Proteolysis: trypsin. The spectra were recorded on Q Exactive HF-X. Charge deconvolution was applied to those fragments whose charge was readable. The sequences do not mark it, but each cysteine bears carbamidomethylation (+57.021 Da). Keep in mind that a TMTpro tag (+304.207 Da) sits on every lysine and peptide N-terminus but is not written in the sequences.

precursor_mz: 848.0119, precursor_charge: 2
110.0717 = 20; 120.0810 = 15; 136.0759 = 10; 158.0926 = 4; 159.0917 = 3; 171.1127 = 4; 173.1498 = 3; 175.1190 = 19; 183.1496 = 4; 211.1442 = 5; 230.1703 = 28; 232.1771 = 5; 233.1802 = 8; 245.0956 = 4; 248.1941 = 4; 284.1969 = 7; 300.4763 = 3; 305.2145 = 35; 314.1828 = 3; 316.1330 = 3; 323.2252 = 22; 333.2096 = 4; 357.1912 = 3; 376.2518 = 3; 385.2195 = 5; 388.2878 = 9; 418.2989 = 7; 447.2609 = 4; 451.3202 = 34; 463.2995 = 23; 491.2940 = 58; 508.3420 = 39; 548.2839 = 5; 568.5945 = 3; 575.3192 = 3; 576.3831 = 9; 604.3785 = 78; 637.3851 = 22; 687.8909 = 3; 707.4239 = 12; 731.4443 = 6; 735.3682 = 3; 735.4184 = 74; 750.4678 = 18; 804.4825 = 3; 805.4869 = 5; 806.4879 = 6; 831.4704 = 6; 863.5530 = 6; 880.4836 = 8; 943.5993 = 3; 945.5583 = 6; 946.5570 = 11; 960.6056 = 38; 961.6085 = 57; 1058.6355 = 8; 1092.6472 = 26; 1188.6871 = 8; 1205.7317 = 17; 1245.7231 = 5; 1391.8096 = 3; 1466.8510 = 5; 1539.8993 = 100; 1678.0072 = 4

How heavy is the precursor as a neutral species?
Neutral mass: 1694.009 Da; formula: (m/z − 1.00728) × 2.

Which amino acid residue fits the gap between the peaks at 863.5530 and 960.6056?
The interval measures 97.0526 and matches proline (P), residue mass 97.0528.

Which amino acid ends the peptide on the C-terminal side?
Lysine, K.

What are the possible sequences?
WLMPLLEGK
Conf.: confident, 99%

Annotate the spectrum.
451.32 (y1), 508.34 (y2), 637.39 (y3), 750.47 (y4), 863.55 (y5), 960.61 (y6), 491.29 (b1), 604.38 (b2), 735.42 (b3), 945.56 (b5), 1058.64 (b6), 463.30 (a1), 576.38 (a2), 707.42 (a3), 183.15 (internal PL-CO), 211.14 (internal PL), 159.09 (Imm-W), 305.21 (intact tag)

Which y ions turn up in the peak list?
y1, y2, y3, y4, y5 and y6.